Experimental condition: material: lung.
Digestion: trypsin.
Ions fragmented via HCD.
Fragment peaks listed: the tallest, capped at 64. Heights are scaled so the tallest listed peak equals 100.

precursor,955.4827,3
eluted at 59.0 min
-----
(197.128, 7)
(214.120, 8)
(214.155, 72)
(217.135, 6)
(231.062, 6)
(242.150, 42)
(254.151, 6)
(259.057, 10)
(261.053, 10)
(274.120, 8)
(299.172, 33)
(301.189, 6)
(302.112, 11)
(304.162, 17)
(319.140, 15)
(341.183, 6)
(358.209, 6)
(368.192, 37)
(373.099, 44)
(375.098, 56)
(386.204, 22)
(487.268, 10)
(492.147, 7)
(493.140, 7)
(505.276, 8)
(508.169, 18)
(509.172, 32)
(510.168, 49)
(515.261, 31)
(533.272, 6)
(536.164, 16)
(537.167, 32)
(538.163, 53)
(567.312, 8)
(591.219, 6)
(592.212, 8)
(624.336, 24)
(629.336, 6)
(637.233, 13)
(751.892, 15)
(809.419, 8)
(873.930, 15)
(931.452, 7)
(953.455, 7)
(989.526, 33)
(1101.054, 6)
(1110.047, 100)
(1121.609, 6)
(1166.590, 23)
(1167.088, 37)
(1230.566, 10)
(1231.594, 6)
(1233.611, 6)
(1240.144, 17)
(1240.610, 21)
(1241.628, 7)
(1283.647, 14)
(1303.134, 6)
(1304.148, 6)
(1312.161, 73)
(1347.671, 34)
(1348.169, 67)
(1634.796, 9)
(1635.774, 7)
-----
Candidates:
1) (cam)-IAGSFLPFLDEDRLEDLGVSSLEER | moderate
Matched peaks:
- a2, 214.155
- b2, 242.150
- b3, 299.172
- y2, 304.162
- a4, 358.209
- b4-H2O, 368.192
- b4, 386.204
- a5, 505.276
- b5-H2O, 515.261
- b5, 533.272
- y13++, 751.892
- y14++, 809.419
- y15++, 873.930
- y16++, 931.452
- y9, 989.526
- y19-H2O++, 1101.054
- y19++, 1110.047
- y20++, 1166.590
- y20++ isotope, 1167.088
- y11, 1233.611
- y22++, 1283.647
- y23-H2O++, 1303.134
- y23++, 1312.161
- y24++, 1347.671
- y24++ isotope, 1348.169